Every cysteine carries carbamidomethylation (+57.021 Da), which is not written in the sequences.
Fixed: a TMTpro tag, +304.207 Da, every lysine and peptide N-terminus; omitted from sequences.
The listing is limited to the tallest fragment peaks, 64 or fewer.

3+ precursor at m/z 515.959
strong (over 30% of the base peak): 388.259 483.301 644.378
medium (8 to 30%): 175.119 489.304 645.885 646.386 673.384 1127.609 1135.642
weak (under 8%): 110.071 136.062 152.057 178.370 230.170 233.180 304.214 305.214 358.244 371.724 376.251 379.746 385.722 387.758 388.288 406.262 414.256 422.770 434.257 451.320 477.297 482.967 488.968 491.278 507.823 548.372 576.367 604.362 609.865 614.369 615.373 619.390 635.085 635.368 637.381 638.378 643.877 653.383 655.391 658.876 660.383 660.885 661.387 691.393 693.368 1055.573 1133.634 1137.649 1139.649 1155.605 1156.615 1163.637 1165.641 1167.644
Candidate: EGLS[Phospho]PAKR
How sure: 0.99
Could also be: none
Modified residues: phosphorylation on S4
Elemental formula: C52[13C]14H115N14[15N]4O21P
Monoisotopic mass: 1544.8573 Da
Matched intensity: 43%
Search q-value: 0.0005
Precursor neutral mass: 1544.855 Da
Order taken from the database: P5-A6
Matched peaks: 483.30 parent-H3PO4 3+, 388.26 y4 2+, 673.38 b4-H3PO4, 175.12 y1, 305.21 whole tag, 434.26 b1, 507.82 y7-H3PO4 2+, 491.28 b2, 604.36 b3, 304.21 y2 2+, 576.37 a3, 379.75 y4-NH3 2+, 422.77 y5-H3PO4 2+, 406.26 a1

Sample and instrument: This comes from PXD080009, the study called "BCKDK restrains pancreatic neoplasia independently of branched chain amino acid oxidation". Species: Mus musculus. The sample: material: pancreas tissue; extract: phosphopeptide enrichment (Fe-NTA). The sample was digested using trypsin. Acquisition details: instrument Orbitrap Fusion Lumos, fragmentation HCD.